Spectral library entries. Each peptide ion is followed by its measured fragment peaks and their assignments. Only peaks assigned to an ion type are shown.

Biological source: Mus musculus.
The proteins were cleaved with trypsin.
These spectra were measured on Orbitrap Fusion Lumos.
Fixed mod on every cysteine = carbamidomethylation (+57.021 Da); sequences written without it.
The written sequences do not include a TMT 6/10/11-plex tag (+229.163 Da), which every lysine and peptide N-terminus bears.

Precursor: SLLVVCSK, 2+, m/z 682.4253
133.0434 [3] Imm-C(cam)
230.1707 [100] cleaved tag
289.2079 [6] a(1)
317.2030 [18] b(1)
376.2766 [19] y(1)
402.2922 [8] a(2)
412.2767 [2] b(2)-H2O
430.2870 [25] b(2)
463.3088 [7] y(2)
515.3767 [6] a(3)
543.3716 [33] b(3)
623.3395 [16] y(3)
642.4401 [19] b(4)
722.4084 [15] y(4)
741.5087 [8] b(5)
821.4767 [8] y(5)
934.5596 [5] y(6)
Conf.: confident, 99%

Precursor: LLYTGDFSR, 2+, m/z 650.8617
120.0812 [27] Imm-F
136.0762 [15] Imm-Y
158.0929 [7] y(1)-NH3
175.1195 [18] y(1)
230.1708 [100] cleaved tag
245.1252 [7] y(2)-NH3
274.1039 [3] int(TGD)
315.2602 [18] a(1)
343.2552 [38] b(1)
409.2202 [25] y(3)
428.3444 [6] a(2)
456.3392 [21] b(2)
619.4028 [7] b(3)
845.3788 [4] y(7)
892.4980 [12] b(6)
958.4621 [7] y(8)
Conf.: confident, 99%

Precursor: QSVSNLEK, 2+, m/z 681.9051
159.1133 [2] int(SV-CO)
187.1083 [2] int(SV)
202.0829 [2] int(SN)
230.1710 [100] cleaved tag
315.1674 [2] int(SNL)
330.2352 [25] a(1)
358.2301 [39] b(1)
376.2772 [39] y(1)
417.2673 [10] a(2)
427.2517 [4] b(2)-H2O
445.2623 [38] b(2)
487.3096 [3] y(2)-H2O
505.3202 [20] y(2)
516.3362 [13] a(3)
526.3206 [6] b(3)-H2O
544.3313 [20] b(3)
603.3688 [2] a(4)
613.3531 [2] b(4)-H2O
618.4047 [13] y(3)
631.3638 [14] b(4)
672.9003 [4] prec-H2O 2+
673.3946 [8] prec-NH3 2+
715.4211 [3] y(4)-NH3
717.4123 [5] a(5)
727.3967 [4] b(5)-H2O
728.3843 [1] b(5)-NH3
732.4482 [11] y(4)
745.4071 [30] b(5)
801.4697 [2] y(5)-H2O
819.4804 [26] y(5)
830.4965 [7] a(6)
858.4911 [13] b(6)
918.5489 [7] y(6)
959.5389 [3] a(7)
970.5101 [2] b(7)-NH3
987.5352 [12] b(7)
1005.5786 [17] y(7)
Conf.: confident, 99%

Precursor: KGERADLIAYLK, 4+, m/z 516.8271
136.0760 [37] Imm-Y
230.1706 [19] cleaved tag
310.5366 [3] b(4) 3+
372.5580 [100] b(6) 3+
376.2763 [49] y(1)
387.2504 [3] b(3) 2+
410.2529 [15] b(7) 3+
447.9482 [10] b(8) 3+
456.7877 [2] b(4)-NH3 2+
465.3005 [1] b(4) 2+
471.6263 [8] b(9) 3+
489.3606 [38] y(2)
492.3057 [2] b(5)-NH3 2+
549.8199 [27] b(6)-NH3 2+
558.3330 [55] b(6) 2+
606.3621 [12] b(7)-NH3 2+
614.8752 [21] b(7) 2+
652.4240 [19] y(3)
662.9047 [4] b(8)-NH3 2+
671.4180 [20] b(8) 2+
698.4232 [2] b(9)-NH3 2+
706.4371 [1] y(4)-NH3
706.9359 [22] b(9) 2+
723.4611 [17] y(4)
788.4672 [5] b(10) 2+
836.5449 [2] y(5)
949.6288 [6] y(6)
1228.7418 [2] b(7)
Conf.: confident, 99%